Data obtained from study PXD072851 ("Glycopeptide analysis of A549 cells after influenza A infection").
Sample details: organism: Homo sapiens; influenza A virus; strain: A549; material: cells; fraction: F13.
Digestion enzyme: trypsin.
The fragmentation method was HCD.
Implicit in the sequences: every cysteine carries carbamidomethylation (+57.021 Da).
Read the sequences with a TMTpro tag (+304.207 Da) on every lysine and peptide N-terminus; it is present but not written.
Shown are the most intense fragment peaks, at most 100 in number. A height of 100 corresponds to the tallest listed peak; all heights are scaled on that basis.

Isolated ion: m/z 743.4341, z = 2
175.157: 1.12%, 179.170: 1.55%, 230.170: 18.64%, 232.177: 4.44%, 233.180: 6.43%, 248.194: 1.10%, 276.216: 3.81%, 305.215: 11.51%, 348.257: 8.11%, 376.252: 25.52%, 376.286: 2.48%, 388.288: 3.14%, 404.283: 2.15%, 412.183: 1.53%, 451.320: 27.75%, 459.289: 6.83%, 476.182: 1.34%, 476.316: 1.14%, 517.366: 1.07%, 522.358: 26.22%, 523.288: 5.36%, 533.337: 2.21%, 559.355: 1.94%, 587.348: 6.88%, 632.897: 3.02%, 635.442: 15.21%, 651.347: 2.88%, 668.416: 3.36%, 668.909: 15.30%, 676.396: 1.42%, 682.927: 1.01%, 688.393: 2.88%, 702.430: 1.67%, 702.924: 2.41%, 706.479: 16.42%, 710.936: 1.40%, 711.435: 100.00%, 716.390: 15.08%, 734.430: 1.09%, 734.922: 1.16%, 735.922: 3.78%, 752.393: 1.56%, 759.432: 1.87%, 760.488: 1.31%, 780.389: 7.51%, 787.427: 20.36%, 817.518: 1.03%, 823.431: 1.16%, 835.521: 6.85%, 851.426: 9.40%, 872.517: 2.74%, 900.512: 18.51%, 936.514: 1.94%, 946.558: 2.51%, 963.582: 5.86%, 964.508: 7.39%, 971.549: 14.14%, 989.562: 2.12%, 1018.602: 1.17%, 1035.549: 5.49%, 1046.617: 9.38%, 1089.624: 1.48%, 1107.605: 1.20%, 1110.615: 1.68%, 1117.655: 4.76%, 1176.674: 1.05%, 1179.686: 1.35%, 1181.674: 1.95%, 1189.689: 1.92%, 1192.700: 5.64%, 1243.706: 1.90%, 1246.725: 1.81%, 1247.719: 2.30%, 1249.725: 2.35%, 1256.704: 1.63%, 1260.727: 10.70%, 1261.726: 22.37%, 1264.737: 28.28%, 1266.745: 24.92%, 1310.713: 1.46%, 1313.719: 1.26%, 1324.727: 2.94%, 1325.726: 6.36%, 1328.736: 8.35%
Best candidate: AM[Oxidation]QEALAK
Chance of being right: 99%
Modified residues: oxidation on M2
Molecular formula: C52[13C]14H114N12[15N]4O19S
Error: +1.2 ppm
Intensity explained: 62%
Assignments: tag ion = 305.215, a1 = 348.257, b1 = 376.252, y1 = 451.320, b2-CH4SO = 459.289, int. M[Oxidation]QEA = 476.182, y2 = 522.358, b2 = 523.288, b3-CH4SO = 587.348, y3 = 635.442, b3 = 651.347, y4 = 706.479, parent-CH4SO++ = 711.435, b4-CH4SO = 716.390, parent-H2O++ = 734.430, parent-NH3++ = 734.922, a4 = 752.393, b4 = 780.389, b5-CH4SO = 787.427, y5-H2O = 817.518, a5 = 823.431, y5 = 835.521, b5 = 851.426, b6-CH4SO = 900.512, a6 = 936.514, y6-NH3 = 946.558, y6 = 963.582, b6 = 964.508, b7-CH4SO = 971.549, b7 = 1035.549, y7-CH4SO = 1046.617, y7 = 1110.615